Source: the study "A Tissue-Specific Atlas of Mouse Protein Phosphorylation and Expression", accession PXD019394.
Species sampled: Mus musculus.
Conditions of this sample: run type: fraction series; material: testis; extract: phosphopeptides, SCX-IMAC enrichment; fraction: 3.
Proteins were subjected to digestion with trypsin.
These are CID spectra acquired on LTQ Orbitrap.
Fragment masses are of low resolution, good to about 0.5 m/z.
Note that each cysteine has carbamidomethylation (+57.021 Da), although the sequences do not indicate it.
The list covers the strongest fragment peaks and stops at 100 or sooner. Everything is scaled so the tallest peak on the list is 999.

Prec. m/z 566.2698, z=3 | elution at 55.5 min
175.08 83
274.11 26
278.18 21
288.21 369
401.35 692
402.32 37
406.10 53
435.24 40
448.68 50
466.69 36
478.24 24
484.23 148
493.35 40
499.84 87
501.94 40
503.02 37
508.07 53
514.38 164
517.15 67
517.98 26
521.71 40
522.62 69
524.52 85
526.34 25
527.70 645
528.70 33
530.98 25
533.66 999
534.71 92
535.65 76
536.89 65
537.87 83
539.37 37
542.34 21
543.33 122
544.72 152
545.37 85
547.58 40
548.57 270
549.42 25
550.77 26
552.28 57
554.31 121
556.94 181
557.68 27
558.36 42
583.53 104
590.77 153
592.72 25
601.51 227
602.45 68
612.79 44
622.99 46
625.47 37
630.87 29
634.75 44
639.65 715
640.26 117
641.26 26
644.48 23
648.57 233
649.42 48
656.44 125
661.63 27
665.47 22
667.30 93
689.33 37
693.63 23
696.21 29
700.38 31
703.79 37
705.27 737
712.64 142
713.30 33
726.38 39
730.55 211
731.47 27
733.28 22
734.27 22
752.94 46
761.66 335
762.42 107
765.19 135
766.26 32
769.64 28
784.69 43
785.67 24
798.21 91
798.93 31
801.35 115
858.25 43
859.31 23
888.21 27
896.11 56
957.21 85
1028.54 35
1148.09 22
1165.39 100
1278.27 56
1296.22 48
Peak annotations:
mz,ion
175.08,y(1)
288.21,y(2)
401.35,y(3)
514.38,y(4)
601.51,y(5)
730.55,y(6)
801.35,y(7)
537.87,y(10)(2+)
552.28,b(5)
765.19,b(8)
484.23,b(10)(2+)
548.57,b(11)(2+)
705.27,b(14)(2+)
761.66,b(15)(2+)
667.30,b(8)-H3PO4
798.21,b(9)-H3PO4
435.24,b(10)-H3PO4(2+)
499.84,b(11)-H3PO4(2+)
1165.39,b(12)-H2O
543.33,b(12)-H3PO4(2+)
639.65,b(13)-H2O(2+)
656.44,b(14)-H3PO4(2+)
583.53,b(12)-H2O(2+) or y(5)-H2O
533.66,prec-H3PO4(3+)
402.32,y(3) M+1
602.45,y(5) M+1
731.47,y(6) M+1
766.26,b(8) M+1
Match: S(ph)PETGAAAMAESIIIR [98%]
Modifications: phosphorylation on S1 | Molecular formula: C68H118N19O27PS | Mass error: -1.6 ppm | Protein: Nuclear protein localization protein 4 homolog (Nploc4, A0A991EQV5) | Taxon: Mus musculus | Residues the ladder does not order: S1-G5